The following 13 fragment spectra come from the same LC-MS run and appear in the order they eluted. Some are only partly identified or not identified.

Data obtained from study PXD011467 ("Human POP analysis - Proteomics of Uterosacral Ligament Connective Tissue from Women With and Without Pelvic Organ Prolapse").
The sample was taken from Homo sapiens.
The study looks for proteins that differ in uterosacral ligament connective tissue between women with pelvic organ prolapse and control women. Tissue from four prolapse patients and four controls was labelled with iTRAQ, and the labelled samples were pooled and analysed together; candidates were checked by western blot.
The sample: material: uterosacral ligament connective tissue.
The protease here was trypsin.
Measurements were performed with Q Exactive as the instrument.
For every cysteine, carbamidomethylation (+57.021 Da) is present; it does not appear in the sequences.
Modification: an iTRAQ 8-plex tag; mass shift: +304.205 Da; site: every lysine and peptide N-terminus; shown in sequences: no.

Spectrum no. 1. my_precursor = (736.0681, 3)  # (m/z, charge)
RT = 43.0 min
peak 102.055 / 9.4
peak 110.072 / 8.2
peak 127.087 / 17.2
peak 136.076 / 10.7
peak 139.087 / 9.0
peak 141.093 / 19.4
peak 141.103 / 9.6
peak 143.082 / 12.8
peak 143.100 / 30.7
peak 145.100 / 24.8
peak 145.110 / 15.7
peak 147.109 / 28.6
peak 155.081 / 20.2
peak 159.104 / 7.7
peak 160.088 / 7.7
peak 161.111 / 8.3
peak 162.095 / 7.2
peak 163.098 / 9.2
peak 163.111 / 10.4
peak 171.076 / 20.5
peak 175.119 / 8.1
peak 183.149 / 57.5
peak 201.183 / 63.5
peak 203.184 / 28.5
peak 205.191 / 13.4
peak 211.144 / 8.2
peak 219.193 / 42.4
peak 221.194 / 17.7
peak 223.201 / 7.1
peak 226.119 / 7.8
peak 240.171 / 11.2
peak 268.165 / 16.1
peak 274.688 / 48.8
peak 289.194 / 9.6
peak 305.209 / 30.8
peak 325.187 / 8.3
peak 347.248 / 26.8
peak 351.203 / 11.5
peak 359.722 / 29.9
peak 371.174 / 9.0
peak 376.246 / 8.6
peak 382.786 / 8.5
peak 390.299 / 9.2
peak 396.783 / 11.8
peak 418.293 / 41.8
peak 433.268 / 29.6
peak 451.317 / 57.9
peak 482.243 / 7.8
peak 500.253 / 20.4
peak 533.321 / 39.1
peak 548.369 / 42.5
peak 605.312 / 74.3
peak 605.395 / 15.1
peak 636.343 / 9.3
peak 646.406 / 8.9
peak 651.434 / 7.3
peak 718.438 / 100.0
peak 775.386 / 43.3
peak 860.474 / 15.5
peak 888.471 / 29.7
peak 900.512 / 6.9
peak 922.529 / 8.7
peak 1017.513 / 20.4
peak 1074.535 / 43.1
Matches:
1) QGDP[Oxidation]GIEGPIGFP[Oxidation]GPK (0.75)
Matched peaks: y1 (451.317), y2 (548.369), y2^2+ (274.688), y3 (605.395), y4 (718.438), y4^2+ (359.722), y6 (922.529), b1 (433.268), b3 (605.312), b5 (775.386), b6 (888.471), b7 (1017.513), b8 (1074.535), a6 (860.474), internal GPI (268.165), internal GPIG (325.187), E immonium (102.055), cleaved tag (305.209)

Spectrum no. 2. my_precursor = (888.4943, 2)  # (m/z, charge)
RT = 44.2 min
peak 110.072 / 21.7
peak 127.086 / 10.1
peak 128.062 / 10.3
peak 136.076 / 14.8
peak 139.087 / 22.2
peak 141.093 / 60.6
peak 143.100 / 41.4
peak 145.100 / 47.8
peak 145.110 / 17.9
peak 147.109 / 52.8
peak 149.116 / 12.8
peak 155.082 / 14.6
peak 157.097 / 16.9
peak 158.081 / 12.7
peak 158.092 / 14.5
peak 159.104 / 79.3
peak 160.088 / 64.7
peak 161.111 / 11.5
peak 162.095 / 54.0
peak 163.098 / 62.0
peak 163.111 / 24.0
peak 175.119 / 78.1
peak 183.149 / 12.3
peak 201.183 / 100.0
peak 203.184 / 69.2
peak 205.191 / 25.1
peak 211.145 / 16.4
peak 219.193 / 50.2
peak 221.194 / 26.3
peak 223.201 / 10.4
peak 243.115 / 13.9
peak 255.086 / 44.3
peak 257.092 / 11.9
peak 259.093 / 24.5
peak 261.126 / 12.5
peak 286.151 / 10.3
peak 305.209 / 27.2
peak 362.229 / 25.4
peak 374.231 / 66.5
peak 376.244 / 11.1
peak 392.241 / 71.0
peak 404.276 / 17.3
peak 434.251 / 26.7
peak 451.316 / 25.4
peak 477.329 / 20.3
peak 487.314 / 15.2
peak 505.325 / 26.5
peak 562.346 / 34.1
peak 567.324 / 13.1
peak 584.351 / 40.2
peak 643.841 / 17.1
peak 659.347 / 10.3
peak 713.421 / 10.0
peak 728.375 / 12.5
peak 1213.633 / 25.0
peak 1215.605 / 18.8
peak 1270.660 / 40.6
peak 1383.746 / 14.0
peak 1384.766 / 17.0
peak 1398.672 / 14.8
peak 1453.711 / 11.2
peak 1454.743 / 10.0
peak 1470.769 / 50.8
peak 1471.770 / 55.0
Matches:
1) SLGPGTCTLPLAQR selected as M+1 (0.85)
Molecular formula: C69[13C]7H131N22[15N]O23S
Matched peaks: y1 (175.119), y5 (584.351), y11 (1213.633), y12 (1270.660), y13 (1383.746), b1 (392.241), b2 (505.325), b3 (562.346), y1-NH3 (158.092), y2-NH3 (286.151), y5-NH3 (567.324), b2-H2O (487.314), a2 (477.329)

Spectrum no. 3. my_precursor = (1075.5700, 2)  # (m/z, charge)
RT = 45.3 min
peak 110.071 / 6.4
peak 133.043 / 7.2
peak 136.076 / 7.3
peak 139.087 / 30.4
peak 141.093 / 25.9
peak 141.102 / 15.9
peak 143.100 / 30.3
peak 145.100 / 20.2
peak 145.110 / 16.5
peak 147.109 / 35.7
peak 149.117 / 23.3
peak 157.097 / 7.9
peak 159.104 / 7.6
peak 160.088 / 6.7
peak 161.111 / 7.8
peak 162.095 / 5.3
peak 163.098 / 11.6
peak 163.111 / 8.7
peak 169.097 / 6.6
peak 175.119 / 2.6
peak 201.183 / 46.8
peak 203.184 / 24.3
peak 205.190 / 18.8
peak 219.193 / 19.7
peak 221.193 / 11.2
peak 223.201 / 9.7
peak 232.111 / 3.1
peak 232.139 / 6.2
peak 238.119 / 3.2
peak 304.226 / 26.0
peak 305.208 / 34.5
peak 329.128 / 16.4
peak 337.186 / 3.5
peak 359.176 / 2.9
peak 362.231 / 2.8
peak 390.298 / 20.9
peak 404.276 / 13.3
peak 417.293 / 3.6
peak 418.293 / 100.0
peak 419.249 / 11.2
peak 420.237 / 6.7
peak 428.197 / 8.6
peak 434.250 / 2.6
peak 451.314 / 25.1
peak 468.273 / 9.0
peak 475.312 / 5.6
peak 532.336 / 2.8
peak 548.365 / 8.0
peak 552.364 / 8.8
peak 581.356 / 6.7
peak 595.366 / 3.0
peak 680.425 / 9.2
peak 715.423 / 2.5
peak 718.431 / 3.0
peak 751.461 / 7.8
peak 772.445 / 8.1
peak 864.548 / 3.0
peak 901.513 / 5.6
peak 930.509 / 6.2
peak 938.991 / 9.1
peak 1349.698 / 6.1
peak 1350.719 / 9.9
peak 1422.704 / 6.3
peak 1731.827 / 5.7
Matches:
1) LPACVVDCGTGYTK selected as M+1 (0.75)
Matched peaks: y1 (451.314), y2 (552.364), y3 (715.423), y4 (772.445), y6 (930.509), y13 (1731.827), b1 (418.293), a1 (390.298), internal PAC (329.128), C(cam) immonium (133.043), Y immonium (136.076), cleaved tag (305.208)

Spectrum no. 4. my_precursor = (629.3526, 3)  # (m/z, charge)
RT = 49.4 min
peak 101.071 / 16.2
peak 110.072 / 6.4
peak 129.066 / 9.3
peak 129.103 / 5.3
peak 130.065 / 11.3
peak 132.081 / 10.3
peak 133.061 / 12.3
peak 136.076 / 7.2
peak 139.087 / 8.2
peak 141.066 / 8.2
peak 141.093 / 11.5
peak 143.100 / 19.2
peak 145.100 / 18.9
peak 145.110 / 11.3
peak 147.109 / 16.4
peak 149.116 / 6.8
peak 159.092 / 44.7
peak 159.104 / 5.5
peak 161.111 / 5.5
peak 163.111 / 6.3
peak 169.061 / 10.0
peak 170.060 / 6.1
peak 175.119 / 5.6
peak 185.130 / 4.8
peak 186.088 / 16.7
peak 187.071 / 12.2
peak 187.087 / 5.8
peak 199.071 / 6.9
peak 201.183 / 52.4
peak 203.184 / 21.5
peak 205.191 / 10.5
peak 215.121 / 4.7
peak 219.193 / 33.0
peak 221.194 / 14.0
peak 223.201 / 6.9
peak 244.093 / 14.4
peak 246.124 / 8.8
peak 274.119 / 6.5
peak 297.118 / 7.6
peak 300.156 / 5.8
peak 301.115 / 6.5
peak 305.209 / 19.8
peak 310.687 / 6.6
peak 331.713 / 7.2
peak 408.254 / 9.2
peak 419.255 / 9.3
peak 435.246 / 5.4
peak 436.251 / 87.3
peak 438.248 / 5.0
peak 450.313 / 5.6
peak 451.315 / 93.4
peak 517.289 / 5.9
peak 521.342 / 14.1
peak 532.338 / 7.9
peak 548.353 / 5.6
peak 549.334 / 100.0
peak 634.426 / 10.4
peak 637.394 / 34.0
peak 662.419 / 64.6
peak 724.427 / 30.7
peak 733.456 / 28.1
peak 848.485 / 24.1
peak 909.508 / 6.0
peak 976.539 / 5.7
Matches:
1) MLLADQGQSWK selected as M+1 (0.99)
Molecular formula: C70[13C]14H137N21[15N]2O23S
Matched peaks: y1 (451.315), y2 (637.394), y3 (724.427), y5 (909.508), b1 (436.251), b2 (549.334), b3 (662.419), b4 (733.456), b5 (848.485), b6 (976.539), y2-NH3^2+ (310.687), a1 (408.254), a2 (521.342), a3 (634.426), internal LA (185.130), internal QG (186.088), internal AD (187.071), internal DQ (244.093), internal SW-CO (246.124), internal SW (274.119), internal LAD (300.156), internal DQG (301.115), Q immonium (101.071), W immonium (159.092), cleaved tag (305.209)

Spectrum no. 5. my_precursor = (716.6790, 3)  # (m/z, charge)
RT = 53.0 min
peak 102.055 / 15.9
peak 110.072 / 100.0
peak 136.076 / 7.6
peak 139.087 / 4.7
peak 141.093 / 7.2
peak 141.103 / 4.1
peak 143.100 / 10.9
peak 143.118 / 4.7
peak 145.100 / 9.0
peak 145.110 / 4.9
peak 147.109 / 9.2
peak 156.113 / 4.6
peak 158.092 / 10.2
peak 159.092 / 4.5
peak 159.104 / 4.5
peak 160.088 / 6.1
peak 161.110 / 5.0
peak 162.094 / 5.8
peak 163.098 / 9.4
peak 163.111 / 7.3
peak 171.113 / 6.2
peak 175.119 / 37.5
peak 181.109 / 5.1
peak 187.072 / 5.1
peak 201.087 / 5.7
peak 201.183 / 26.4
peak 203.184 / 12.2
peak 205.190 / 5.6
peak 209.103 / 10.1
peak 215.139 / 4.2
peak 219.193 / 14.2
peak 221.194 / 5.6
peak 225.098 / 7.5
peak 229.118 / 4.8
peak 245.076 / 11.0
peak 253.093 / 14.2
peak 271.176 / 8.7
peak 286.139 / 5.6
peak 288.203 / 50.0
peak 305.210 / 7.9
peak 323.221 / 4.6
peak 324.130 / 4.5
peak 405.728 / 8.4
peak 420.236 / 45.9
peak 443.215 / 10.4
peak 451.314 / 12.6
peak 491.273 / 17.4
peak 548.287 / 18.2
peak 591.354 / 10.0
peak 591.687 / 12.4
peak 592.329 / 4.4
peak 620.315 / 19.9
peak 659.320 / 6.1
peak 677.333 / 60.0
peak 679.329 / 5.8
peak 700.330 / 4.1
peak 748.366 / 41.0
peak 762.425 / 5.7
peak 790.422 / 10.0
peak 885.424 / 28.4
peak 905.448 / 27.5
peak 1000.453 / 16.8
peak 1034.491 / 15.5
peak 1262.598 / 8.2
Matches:
1) DAEGLDEIDHAEMELR selected as M+1 (0.99)
Molecular formula: C82[13C]7H143N24[15N]O34S
Matched peaks: y1 (175.119), y2 (288.203), y4 (548.287), y6 (748.366), y7 (885.424), y7^2+ (443.215), y8 (1000.453), b1 (420.236), b2 (491.273), b3 (620.315), b4 (677.333), b5 (790.422), b6 (905.448), b7 (1034.491), b9 (1262.598), b10^2+ (700.330), y1-NH3 (158.092), y2-NH3 (271.176), b4-H2O (659.320), a3 (592.329), a5 (762.425), internal GL-CO (143.118), internal GL (171.113), internal HA-CO (181.109), internal EG (187.072), internal AE (201.087), internal HA (209.103), internal DH-CO (225.098), internal LD (229.118), internal DE (245.076), internal DH (253.093), internal GLD (286.139), internal DHA (324.130), E immonium (102.055), H immonium (110.072), cleaved tag (305.210)

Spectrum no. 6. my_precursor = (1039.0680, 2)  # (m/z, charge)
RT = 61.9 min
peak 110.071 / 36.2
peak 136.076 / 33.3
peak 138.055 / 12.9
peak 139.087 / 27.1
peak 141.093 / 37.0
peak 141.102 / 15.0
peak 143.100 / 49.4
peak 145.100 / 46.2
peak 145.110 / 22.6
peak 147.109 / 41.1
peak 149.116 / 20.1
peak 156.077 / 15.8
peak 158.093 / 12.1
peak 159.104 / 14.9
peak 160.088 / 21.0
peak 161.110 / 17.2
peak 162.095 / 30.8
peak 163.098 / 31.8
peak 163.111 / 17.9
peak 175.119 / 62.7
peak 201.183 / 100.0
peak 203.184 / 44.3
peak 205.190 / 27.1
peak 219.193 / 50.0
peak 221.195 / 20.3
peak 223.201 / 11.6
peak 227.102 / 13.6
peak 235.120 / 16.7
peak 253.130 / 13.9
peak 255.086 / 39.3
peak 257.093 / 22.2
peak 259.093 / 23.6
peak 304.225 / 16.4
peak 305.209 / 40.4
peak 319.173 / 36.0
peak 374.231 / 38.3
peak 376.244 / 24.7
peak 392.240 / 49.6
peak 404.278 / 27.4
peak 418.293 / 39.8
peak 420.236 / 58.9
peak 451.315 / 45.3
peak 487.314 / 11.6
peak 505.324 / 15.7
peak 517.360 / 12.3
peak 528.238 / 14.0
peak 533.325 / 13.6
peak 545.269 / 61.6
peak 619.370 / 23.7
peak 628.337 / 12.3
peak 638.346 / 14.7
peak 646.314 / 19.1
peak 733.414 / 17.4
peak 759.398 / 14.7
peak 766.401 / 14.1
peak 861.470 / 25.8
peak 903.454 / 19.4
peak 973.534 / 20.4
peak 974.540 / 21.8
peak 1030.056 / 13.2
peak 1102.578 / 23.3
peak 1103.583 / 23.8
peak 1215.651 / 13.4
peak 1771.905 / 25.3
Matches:
1) SLNNQIETLLTPEGSR selected as M+1 (0.99)
Molecular formula: C81[13C]7H150N25[15N]O31
Matched peaks: y1 (175.119), y3 (319.173), y5 (545.269), y6 (646.314), y7 (759.398), y9 (973.534), y10 (1102.578), y11 (1215.651), b1 (392.240), b2 (505.324), b3 (619.370), b4 (733.414), b5 (861.470), b6 (974.540), b7 (1103.583), y1-NH3 (158.093), y5-NH3 (528.238), b2-H2O (487.314), precursor-NH3^2+ (1030.056)

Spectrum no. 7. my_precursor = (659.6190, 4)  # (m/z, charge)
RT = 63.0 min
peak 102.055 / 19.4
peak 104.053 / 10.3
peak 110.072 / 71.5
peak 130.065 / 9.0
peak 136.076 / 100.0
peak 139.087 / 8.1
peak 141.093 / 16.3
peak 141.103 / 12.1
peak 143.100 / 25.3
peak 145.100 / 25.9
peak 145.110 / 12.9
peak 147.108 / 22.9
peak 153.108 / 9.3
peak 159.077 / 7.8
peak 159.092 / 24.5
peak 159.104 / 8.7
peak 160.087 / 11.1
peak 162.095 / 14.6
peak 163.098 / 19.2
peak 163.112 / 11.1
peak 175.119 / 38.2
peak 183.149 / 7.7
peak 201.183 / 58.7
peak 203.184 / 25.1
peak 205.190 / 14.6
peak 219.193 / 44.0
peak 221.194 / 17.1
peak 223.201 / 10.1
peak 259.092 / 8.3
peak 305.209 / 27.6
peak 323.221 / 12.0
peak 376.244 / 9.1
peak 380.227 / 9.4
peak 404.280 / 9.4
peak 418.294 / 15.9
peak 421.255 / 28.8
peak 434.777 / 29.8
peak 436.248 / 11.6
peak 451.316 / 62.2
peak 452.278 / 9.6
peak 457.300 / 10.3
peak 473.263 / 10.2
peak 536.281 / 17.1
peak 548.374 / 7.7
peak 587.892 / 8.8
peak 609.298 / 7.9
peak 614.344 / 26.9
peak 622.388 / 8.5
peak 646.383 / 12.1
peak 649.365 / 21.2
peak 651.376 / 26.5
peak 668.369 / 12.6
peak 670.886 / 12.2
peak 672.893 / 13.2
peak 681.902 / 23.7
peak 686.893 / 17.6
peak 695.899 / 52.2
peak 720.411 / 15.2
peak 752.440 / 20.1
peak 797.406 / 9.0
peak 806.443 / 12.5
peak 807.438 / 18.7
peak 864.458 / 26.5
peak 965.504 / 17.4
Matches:
1) KTEMEIVDGLIEGCK selected as M+1 (0.90)
Molecular formula: C93[13C]21H196N27[15N]3O35S2
Matched peaks: y1 (451.316), y3 (668.369), y4 (797.406), b5^2+ (614.344), b6^2+ (670.886), b9^2+ (806.443), E immonium (102.055), M immonium (104.053), cleaved tag (305.209)

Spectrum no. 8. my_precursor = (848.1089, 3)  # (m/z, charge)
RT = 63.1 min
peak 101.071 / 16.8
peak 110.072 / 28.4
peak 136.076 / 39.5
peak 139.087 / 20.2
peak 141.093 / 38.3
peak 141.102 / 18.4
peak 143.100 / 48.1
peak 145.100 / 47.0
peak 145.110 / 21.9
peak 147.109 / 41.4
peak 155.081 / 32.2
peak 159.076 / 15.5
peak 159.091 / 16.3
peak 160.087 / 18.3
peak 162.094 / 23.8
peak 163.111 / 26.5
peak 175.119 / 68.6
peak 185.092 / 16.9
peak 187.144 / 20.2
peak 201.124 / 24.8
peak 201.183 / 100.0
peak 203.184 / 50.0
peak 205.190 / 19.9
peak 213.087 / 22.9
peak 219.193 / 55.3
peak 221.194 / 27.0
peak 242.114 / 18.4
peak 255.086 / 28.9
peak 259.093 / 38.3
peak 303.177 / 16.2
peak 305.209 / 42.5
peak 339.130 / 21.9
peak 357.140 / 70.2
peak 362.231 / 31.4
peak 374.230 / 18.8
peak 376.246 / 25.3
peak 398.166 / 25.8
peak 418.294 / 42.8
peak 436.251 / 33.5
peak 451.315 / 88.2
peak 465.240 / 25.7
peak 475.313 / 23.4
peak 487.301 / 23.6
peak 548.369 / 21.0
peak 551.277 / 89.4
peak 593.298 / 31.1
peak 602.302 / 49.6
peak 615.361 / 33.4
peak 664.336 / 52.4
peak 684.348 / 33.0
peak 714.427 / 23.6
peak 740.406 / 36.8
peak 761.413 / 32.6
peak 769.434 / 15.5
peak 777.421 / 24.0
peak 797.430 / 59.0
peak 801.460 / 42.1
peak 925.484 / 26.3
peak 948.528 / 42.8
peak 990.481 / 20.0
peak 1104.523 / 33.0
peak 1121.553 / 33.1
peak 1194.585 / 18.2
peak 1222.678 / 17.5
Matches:
1) MDPLNDNVTSLLNASSDK (0.90)
Molecular formula: C93[13C]14H180N28[15N]2O38S
Matched peaks: y1 (451.315), y4 (740.406), y6 (925.484), b1 (436.251), b2 (551.277), b4 (761.413), b6 (990.481), b7 (1104.523), cleaved tag (305.209)

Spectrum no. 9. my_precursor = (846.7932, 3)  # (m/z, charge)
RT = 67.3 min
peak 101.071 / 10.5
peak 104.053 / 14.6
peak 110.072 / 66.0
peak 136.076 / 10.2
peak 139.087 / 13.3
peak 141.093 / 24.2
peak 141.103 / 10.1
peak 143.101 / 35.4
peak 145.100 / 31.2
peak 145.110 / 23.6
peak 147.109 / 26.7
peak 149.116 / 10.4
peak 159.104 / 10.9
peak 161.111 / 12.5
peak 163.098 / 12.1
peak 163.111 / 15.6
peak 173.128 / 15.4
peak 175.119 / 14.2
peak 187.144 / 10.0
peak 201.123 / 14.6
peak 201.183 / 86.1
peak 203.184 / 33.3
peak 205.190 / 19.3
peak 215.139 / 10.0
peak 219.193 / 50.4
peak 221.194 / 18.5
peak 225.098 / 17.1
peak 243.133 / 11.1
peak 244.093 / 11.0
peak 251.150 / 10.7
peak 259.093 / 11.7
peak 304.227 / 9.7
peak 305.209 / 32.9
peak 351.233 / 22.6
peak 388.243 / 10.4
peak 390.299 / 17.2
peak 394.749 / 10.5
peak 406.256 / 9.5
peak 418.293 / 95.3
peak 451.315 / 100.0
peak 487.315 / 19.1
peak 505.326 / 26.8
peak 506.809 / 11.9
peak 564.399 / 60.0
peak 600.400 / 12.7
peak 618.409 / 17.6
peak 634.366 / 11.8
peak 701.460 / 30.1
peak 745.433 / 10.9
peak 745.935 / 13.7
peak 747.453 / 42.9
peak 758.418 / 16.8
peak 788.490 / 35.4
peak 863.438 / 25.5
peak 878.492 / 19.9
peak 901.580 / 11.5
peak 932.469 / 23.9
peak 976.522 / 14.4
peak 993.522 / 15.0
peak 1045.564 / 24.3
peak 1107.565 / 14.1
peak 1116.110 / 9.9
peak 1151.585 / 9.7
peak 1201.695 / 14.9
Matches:
1) ISIEMN[Deamidated]GTLEDQLSHLK selected as M+1 (0.90)
Molecular formula: C96[13C]14H185N27[15N]2O36S
Matched peaks: y1 (451.315), y2 (564.399), y3 (701.460), y3^2+ (351.233), y4 (788.490), y4^2+ (394.749), y5 (901.580), b1 (418.293), b2 (505.326), b3 (618.409), b4 (747.453), b5 (878.492), b6 (993.522), b8 (1151.585), y6-NH3^2+ (506.809), b2-H2O (487.315), b3-H2O (600.400), a1 (390.299), internal SI-CO (173.128), internal TL-CO (187.144), internal SI (201.123), internal TL (215.139), internal SH (225.098), internal IE (243.133), internal DQ (244.093), internal HL (251.150), Q immonium (101.071), M immonium (104.053), H immonium (110.072), cleaved tag (305.209)

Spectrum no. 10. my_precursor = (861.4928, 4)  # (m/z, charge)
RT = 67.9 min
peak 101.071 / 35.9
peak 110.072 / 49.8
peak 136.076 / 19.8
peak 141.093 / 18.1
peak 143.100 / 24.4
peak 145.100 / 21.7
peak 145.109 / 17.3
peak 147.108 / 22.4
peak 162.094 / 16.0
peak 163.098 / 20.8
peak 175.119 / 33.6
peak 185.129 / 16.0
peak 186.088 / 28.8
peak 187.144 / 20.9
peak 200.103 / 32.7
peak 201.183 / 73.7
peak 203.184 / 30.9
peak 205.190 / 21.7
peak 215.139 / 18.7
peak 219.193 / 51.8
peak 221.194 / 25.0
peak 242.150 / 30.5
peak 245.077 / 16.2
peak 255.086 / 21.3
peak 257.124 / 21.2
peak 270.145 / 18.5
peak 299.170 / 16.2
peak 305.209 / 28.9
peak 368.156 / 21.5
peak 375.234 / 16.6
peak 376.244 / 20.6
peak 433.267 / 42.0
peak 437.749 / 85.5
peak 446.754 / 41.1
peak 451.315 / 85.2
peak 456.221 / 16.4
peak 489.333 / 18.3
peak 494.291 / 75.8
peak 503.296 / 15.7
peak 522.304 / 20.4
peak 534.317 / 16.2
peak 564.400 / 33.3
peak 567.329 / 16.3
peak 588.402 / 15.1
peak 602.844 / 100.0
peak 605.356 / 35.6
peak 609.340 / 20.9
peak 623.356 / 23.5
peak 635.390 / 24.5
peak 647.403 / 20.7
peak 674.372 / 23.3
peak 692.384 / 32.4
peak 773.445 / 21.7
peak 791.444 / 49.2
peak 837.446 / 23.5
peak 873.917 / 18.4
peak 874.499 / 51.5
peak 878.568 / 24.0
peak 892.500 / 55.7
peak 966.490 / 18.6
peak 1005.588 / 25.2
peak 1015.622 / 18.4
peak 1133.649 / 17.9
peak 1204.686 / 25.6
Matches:
1) QTASVTLQAIAAQNAAVQAVNAHSNILK selected as M+2 (0.80)
Matched peaks: y1 (451.315), y2 (564.400), y5 (878.568), y6 (1015.622), b1 (433.267), b2 (534.317), b3 (605.356), b4 (692.384), b5 (791.444), b6 (892.500), b7 (1005.588), b8 (1133.649), b9 (1204.686), b4-H2O (674.372), b5-H2O (773.445), b6-H2O (874.499), internal AAV (242.150), internal NAA (257.124), internal AVQ (299.170), Q immonium (101.071), H immonium (110.072), cleaved tag (305.209)

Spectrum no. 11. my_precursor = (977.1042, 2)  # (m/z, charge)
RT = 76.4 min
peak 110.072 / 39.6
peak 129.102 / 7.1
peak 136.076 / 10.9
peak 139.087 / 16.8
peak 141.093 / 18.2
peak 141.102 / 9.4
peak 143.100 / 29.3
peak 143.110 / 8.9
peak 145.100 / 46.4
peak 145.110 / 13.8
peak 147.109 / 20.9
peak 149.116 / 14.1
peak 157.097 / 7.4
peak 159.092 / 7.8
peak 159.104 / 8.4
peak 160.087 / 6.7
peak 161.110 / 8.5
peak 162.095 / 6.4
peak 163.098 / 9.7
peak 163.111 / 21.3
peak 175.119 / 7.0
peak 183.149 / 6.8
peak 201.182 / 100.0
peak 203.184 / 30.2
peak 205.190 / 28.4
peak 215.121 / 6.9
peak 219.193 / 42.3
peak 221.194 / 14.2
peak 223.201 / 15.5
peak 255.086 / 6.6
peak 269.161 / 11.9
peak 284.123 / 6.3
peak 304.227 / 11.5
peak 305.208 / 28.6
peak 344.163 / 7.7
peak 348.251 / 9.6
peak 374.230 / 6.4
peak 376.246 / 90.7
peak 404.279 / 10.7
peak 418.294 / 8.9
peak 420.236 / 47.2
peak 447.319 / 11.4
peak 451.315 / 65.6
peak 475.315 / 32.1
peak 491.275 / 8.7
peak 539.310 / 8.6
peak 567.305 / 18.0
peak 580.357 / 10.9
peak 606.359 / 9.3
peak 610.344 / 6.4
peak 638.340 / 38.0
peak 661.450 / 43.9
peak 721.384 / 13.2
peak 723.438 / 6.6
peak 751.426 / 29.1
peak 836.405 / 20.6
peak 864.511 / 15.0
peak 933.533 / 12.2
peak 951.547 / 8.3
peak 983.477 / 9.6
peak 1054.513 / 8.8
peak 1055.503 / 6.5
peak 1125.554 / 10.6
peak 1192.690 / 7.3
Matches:
1) DFALLSLQVPLK selected as M+1 (0.99)
Molecular formula: C78[13C]14H154N20[15N]2O23
Matched peaks: y1 (451.315), y3 (661.450), b1 (420.236), b2 (567.305), b3 (638.340), b4 (751.426), b5 (864.511), b6 (951.547), b8 (1192.690), b6-H2O (933.533), a2 (539.310), a3 (610.344)

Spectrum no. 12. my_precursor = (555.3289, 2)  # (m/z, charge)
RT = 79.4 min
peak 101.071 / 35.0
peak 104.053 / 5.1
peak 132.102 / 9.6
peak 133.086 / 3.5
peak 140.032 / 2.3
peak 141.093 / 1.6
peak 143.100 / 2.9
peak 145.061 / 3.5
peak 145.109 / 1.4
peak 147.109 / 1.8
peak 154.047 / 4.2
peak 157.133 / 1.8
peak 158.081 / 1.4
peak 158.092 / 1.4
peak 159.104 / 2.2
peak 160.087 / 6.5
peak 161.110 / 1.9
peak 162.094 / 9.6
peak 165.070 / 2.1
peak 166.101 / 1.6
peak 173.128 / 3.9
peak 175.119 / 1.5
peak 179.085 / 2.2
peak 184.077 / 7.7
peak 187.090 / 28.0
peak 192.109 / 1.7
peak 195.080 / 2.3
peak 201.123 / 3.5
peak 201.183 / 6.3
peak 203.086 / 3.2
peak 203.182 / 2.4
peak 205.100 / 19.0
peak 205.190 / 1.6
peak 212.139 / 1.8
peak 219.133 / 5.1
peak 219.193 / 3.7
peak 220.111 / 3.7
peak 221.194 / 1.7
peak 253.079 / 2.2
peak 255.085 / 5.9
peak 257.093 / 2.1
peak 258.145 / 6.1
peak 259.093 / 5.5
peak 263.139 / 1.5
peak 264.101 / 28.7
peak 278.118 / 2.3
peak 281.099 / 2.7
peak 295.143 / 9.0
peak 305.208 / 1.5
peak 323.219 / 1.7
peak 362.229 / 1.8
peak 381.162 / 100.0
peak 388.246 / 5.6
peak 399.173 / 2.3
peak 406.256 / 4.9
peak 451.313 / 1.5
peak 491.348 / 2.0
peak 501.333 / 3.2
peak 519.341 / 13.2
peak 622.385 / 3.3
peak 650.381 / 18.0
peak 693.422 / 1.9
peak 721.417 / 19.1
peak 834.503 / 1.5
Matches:
1) TLMALGSL (0.99)
Molecular formula: C42[13C]7H88N11[15N]O14S
Matched peaks: y1 (132.102), y2 (219.133), b1 (406.256), b2 (519.341), b3 (650.381), b4 (721.417), b5 (834.503), y2-H2O (201.123), y3-H2O (258.145), b2-H2O (501.333), a2 (491.348), a3 (622.385), a4 (693.422), M immonium (104.053), cleaved tag (305.208)

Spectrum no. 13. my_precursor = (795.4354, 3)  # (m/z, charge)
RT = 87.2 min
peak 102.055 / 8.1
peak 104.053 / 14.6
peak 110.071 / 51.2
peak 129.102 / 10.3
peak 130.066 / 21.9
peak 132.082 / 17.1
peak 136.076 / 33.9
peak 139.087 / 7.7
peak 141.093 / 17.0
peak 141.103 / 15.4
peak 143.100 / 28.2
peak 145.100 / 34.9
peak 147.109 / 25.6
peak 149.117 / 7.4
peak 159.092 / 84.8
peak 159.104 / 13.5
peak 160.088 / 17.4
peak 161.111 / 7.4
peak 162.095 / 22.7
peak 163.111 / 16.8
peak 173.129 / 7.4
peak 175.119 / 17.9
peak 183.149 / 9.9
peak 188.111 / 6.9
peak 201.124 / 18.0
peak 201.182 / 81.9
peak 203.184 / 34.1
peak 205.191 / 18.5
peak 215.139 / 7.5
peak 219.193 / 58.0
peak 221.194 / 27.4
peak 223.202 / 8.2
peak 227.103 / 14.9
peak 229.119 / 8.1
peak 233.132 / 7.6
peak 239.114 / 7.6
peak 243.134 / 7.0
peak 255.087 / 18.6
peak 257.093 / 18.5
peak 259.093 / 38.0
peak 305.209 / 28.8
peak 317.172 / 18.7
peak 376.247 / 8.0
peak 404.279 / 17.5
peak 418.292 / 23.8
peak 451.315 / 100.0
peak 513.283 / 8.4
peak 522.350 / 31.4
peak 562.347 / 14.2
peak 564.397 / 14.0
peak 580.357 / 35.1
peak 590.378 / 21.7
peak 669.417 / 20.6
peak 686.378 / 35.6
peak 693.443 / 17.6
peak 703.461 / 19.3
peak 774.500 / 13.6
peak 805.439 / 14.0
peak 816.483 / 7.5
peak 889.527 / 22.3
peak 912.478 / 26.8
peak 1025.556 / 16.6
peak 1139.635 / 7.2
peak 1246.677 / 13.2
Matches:
1) LTALADLEDWEELEK selected as M+1 (0.99)
Molecular formula: C93[13C]14H171N23[15N]2O35
Matched peaks: y1 (451.315), y2 (580.357), y3 (693.443), b1 (418.292), b3 (590.378), b4 (703.461), b5 (774.500), b6 (889.527), b9 (1246.677), y2-H2O (562.347), E immonium (102.055), W immonium (159.092), cleaved tag (305.209)